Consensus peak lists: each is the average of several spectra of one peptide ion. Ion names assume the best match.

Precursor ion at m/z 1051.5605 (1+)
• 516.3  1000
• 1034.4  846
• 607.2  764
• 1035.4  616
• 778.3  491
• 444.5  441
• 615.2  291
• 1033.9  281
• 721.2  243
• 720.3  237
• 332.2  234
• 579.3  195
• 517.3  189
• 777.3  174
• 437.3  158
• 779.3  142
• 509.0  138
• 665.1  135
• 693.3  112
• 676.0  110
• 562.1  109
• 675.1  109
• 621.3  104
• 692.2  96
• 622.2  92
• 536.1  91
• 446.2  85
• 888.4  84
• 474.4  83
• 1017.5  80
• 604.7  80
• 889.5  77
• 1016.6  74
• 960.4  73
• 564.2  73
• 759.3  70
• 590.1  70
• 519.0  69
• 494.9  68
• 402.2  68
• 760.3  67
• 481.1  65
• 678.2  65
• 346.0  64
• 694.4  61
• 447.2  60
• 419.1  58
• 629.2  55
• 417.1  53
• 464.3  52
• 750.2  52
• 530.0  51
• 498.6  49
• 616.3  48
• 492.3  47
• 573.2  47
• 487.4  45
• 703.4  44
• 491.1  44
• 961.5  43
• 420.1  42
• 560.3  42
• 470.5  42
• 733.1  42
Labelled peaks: 332.2: y3; 437.3: b3; 516.3: y5; 517.3: y5 iso1; 536.1: b4; 579.3: a5; 607.2: b5; 615.2: y6; 616.3: y6 iso1; 692.2: a6; 720.3: b6; 777.3: b7; 778.3: y7; 779.3: y7 iso1; 1034.4: prec-NH3
Interpretation: C[+57.0215]IYVAIGQK [firm, 99%]
Chemical formula: C47H78N12O13S
Explained intensity: 51%
Order not shown by the fragments: C1-I2, Q8-K9

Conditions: Species sampled: Escherichia coli. Fragmentation method: CID. Fragment tolerance: 0.5 m/z.